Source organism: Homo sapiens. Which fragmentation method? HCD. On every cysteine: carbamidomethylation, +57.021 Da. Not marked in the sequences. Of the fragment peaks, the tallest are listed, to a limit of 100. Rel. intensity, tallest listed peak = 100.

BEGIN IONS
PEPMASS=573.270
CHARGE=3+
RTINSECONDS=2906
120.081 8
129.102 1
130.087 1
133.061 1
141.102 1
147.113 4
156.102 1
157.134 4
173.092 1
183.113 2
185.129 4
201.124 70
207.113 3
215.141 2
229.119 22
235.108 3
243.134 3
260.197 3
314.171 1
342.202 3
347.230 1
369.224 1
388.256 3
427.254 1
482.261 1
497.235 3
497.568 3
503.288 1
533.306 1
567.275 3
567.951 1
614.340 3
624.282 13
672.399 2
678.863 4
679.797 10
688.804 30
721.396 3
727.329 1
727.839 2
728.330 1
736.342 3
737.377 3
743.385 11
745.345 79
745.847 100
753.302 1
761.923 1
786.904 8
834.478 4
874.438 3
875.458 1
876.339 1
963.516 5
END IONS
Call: DILEDEEHYADQLK (very strong)
Modified residues: none; Bond coverage: 9 of 13; Source protein: Sorting nexin-4 (SNX4, O95219); Species: Homo sapiens; Observed mass: 1716.788 Da; Order taken from the database: D1-I2, D5-E7, Y9-A10
Annotated peaks: 745.847 is y(12)^2+ 13C, 745.345 is y(12)^2+, 201.124 is a(2), 688.804 is y(11)^2+, 229.119 is b(2), 624.282 is y(10)^2+, 679.797 is y(11)-H2O^2+, 147.113 is y(1), 874.438 is y(7), 342.202 is b(3), 497.568 is y(12)^3+ 13C, 207.113 is int(YA-CO), 737.377 is y(6), 388.256 is y(3), 736.342 is y(12)-H2O^2+, 235.108 is int(YA), 497.235 is y(12)^3+, 243.134 is int(LE), 260.197 is y(2), 215.141 is int(LE-CO), 129.102 is y(1)-H2O, 130.087 is y(1)-NH3, 503.288 is y(4)